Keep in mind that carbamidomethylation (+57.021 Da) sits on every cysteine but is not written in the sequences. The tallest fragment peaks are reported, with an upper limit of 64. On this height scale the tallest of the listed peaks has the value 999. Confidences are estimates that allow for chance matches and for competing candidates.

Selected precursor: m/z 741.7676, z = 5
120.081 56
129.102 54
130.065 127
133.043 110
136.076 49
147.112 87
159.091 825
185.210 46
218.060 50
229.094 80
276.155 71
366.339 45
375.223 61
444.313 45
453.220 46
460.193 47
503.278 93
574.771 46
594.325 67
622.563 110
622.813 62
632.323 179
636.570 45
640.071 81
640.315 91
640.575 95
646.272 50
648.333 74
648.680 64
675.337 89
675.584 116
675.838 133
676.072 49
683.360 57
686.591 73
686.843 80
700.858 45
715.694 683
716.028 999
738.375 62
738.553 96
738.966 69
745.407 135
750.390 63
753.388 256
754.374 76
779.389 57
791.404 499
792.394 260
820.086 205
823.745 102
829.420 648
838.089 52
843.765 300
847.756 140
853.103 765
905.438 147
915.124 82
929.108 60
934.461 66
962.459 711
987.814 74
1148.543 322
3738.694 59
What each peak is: 147.112 [y1], 276.155 [y2], 375.223 [y3], 503.278 [y4], 632.323 [y5], 745.407 [y6], 905.438 [y7], 453.220 [y7²⁺], 962.459 [y8], 1148.543 [y9], 574.771 [y9²⁺], 750.390 [b13²⁺], 648.333 [b17³⁺], 715.694 [b19³⁺], 753.388 [b20³⁺], 791.404 [b21³⁺], 829.420 [b22³⁺], 853.103 [b23³⁺], 915.124 [b24³⁺], 129.102 [y1-H2O], 218.060 [GC internal], 229.094 [NN internal], 120.081 [imm. F], 133.043 [imm. C(cam)], 159.091 [imm. W], 716.028 [b19³⁺ 13C]
Peptide call: LRLSNRPAFMPSEGRMVSDINNAWGCLEQVEK
Confidence: 90%
Molecular formula: C158H254N48O49S3 | Monoisotopic mass: 3703.8021 Da | Error: -0.1 ppm | Cleavages seen: 15 of 31 | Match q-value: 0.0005 | Observed mass: 3703.802 Da

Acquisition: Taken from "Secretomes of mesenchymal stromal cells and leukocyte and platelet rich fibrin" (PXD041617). The analysed material came from Homo sapiens. Experimental condition: material: L-PRF conditioned medium; extract: conditioned medium, 3 kDa ultrafiltration. Peptides were produced with trypsin as the protease. Setup: LTQ Orbitrap Elite, HCD.